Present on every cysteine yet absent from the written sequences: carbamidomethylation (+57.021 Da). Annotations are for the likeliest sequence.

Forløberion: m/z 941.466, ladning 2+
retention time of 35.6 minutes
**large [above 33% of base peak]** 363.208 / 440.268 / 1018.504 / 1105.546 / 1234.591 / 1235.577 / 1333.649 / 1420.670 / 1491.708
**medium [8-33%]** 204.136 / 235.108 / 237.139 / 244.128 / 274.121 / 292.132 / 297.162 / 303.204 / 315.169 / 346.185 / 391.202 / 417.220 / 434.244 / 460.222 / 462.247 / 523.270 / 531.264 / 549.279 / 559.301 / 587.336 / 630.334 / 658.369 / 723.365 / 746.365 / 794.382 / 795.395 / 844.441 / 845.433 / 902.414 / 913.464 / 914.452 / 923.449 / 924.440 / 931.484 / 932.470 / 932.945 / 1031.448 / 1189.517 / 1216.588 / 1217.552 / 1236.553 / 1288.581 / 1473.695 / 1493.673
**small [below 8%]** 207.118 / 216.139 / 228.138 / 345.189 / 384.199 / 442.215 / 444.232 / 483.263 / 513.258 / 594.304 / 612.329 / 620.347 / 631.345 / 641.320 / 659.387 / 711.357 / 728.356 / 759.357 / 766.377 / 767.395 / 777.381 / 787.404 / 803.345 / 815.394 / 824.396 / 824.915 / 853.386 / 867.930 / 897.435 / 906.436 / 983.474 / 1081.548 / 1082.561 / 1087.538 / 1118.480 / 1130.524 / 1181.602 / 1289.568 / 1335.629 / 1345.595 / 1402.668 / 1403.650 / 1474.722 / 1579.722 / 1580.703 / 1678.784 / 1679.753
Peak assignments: y2 +GK = 204.136 | y3 +V = 303.204 | y4 +H = 440.268 | y5 +F = 587.336 | y6 +A = 658.369 | y7 +E = 787.404 | y8 +G = 844.441 | y9 +S = 931.484 | y10 +S = 1018.504 | y11 +S = 1105.546 | y12 +E = 1234.591 | y13 +V = 1333.649 | y14 +S = 1420.670 | y15 +A = 1491.708 | y15^2 = 746.365 | y17^2 +GV = 824.396 | y18^2 +S = 867.930 | b2 +FS = 235.108 | b3 +G = 292.132 | b4 +V = 391.202 | b5 +A = 462.247 | b6 +S = 549.279 | b8 +VE = 777.381 | b16 = 1579.722 | b17 +V = 1678.784 | y9-H2O = 913.464 | y9-NH3 = 914.452 | y11-H2O = 1087.538 | y12-H2O = 1216.588 | y12-NH3 = 1217.552 | y14-H2O = 1402.668 | y14-NH3 = 1403.650 | y15-H2O = 1473.695 | y15-NH3 = 1474.722 | y17-H2O^2 = 815.394 | b3-H2O = 274.121 | b5-H2O = 444.232 | b6-H2O = 531.264 | b7-H2O = 630.334 | b8-H2O = 759.357 | a2 = 207.118 | a4 = 363.208 | a5 = 434.244 | precursor-H2O^2 = 932.470 | precursor-NH3^2 = 932.945 | int GVA = 228.138 | int SGVA = 315.169
Call: FSGVASVESSSGEAFHVGK (confidence 99%)
Modifications: none
Formula: C82H124N22O29
Bond coverage: 17 of 18
From protein: Alpha-2-HS-glycoprotein (AHSG, P12763)
Position in protein: 315-333

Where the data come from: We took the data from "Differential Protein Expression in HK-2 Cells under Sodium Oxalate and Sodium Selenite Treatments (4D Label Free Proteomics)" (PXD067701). Sample organism: Homo sapiens. Experimental condition: strain: HK-2; material: cells; treatment: sodium oxalate. Proteolysis was carried out with trypsin. Data were collected with HCD fragmentation on Q Exactive.